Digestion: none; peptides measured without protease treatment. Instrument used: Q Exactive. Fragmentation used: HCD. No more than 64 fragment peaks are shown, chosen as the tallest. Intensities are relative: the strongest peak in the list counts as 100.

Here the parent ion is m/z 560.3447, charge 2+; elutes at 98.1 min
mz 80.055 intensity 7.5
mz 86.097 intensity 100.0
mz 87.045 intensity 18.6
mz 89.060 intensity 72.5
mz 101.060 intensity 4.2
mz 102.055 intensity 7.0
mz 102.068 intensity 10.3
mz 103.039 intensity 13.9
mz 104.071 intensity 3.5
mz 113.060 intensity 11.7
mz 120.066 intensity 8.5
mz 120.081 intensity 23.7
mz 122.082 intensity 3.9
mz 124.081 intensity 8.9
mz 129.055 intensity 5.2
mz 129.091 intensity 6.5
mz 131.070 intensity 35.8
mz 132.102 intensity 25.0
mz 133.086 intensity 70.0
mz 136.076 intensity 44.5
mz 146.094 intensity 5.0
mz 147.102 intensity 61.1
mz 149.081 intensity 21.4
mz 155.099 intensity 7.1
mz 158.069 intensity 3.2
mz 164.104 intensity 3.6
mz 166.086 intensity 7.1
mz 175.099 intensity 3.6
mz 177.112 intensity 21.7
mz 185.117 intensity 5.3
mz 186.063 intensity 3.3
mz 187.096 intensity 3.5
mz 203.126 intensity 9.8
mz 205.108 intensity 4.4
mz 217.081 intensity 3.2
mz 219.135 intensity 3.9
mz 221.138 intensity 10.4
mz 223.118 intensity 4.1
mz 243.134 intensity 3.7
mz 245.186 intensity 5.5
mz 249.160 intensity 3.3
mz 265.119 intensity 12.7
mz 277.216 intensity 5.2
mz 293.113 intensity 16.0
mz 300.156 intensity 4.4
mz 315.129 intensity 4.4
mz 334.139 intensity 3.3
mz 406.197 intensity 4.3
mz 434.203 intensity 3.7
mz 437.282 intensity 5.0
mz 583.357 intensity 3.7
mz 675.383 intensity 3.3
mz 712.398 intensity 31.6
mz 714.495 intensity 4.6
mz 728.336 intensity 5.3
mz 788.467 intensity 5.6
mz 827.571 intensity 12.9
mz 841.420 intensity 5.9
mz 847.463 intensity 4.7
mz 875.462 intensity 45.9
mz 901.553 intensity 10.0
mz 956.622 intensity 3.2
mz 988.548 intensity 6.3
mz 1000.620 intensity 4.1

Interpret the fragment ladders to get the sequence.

The uncharged mass of the precursor at m/z 560.3447 (2+) is 1118.675 Da.

y series from the C-terminal end, starting value H2O + H+ (19.018):
y1 120.066: +101.048 = T
y2 219.135: +99.069 = V
y? 714.495: +495.360 = an unassigned stretch
y? 827.571: +113.076 = L/I
y? 956.622: +129.051 = E
MH+ - last y ion: 163.06 = Y

Reading from the N-terminal end, the b series starts at a proton (1.007):
b2 293.113: +292.106 = a gap, perhaps E + Y
b3 406.197: +113.084 = L/I
b5 675.383: +269.186 = a gap, perhaps L/I + R
b6 788.467: +113.084 = L/I
b7 901.553: +113.086 = L/I
b8 1000.620: +99.067 = V
Gap between the last b ion and the whole peptide (MH+, less water): 101.05 = T

Together the steps give YEL<269.186>LLVT, with each open stretch written as its mass. Each L may be isoleucine.

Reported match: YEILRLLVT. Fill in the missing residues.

- LR: calculated 269.185, observed 269.186
Its calculated mass is 1118.670 Da, and the precursor gives 1118.675.

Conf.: 99%
Matched peaks:
  86.10 imm. L/I
  102.06 y1-H2O
  120.07 y1
  136.08 imm. Y
  219.14 y2
  265.12 a2
  293.11 b2
  406.20 b3
  675.38 b5
  714.50 y6
  788.47 b6
  827.57 y7
  901.55 b7
  956.62 y8
  1000.62 b8